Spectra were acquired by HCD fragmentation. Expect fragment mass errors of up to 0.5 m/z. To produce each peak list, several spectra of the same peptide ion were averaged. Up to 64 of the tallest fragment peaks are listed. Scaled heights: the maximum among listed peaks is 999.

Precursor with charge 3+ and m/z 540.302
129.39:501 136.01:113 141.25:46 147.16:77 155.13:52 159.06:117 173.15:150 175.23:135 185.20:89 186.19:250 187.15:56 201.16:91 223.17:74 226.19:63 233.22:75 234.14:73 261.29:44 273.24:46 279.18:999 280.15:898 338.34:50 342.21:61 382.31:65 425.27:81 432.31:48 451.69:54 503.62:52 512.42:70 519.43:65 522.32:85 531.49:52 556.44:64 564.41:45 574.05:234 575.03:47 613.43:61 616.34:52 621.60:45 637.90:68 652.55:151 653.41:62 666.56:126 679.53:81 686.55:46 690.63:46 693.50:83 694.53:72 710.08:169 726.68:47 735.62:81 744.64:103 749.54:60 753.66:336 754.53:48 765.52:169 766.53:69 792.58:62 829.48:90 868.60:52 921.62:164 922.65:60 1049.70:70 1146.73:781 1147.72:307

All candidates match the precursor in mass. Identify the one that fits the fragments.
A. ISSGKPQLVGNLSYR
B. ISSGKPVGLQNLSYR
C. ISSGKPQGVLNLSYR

Answer: C
b and y ion matches: 13 for A, 13 for B and 15 for C.

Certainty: 99%
Labelled peaks:
175.23  y1 +R
338.34  y2 +Y
425.27  y3 +S
652.55  y5 +NL
765.52  y6 +L
921.62  y8 +GV
1049.70  y9 +Q
1146.73  y10 +P
574.05  y10²⁺
637.90  y11²⁺ +K
666.56  y12²⁺ +G
710.08  y13²⁺ +S
753.66  y14²⁺ +S
201.16  b2 +IS
744.64  y14-H2O²⁺
173.15  a2 or b4²⁺
653.41  y5 M+1
766.53  y6 M+1
922.65  y8 M+1
1147.72  y10 M+1